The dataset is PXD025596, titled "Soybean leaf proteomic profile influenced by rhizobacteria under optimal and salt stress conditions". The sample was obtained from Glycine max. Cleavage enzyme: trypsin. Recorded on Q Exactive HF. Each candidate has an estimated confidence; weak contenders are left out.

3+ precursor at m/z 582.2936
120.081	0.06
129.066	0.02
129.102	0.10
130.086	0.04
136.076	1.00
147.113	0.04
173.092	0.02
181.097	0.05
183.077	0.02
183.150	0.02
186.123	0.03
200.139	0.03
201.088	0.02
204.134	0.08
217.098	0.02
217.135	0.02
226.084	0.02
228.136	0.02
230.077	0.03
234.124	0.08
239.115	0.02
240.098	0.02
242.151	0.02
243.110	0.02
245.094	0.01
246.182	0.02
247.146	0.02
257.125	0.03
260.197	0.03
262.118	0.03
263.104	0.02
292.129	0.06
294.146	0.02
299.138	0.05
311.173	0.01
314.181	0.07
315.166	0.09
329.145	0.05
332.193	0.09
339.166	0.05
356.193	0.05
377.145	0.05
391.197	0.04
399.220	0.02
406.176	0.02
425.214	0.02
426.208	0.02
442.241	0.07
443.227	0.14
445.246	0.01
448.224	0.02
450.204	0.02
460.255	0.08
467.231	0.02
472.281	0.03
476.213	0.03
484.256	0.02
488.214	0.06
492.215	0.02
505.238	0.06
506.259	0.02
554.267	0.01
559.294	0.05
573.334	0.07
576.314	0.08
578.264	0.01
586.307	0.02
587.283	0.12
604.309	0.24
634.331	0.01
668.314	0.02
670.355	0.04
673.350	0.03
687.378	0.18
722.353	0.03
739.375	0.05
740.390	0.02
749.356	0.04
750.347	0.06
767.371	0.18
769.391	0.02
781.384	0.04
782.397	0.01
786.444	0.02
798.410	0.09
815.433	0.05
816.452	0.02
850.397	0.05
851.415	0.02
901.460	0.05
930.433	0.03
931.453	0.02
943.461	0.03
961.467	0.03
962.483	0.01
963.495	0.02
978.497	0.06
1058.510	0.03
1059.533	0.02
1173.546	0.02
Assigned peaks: imm F = 120.081, y1-H2O = 129.102, y1-NH3 = 130.086, imm Y = 136.076, y1 = 147.113, y2-H2O = 186.123, internal-NL-CO = 200.139, y2 = 204.134, internal-NL = 228.136, internal-DN = 230.077, internal-LQ = 242.151, internal-QN = 243.110, internal-QQ = 257.125, internal-FD = 263.104, internal-YQ = 292.129, b5-NH3++ = 294.146, y3-H2O = 314.181, y3-NH3 = 315.166, internal-DNV = 329.145, y3 = 332.193, internal-QNL = 356.193, internal-FDN = 377.145, b3 = 391.197, y4-H2O = 442.241, y4-NH3 = 443.227, y4 = 460.255, internal-FDNV = 476.213, b4-NH3 = 488.214, b4 = 505.238, y5 = 573.334, a5 = 576.314, b9-NH3++ = 578.264, b5-NH3 = 587.283, b5 = 604.309, y6-NH3 = 670.355, y6 = 687.378, a6 = 739.375, b6-H2O = 749.356, b6-NH3 = 750.347, b6 = 767.371, y7-NH3 = 798.410, y7 = 815.433, b7 = 930.433, y8-NH3 = 961.467, y8 = 978.497
ID: KFDNVYYQNLQQGK
Match confidence: firm, 99%
Lower-ranked matches: nothing close
PTMs: none
Monoisotopic mass: 1743.8580 Da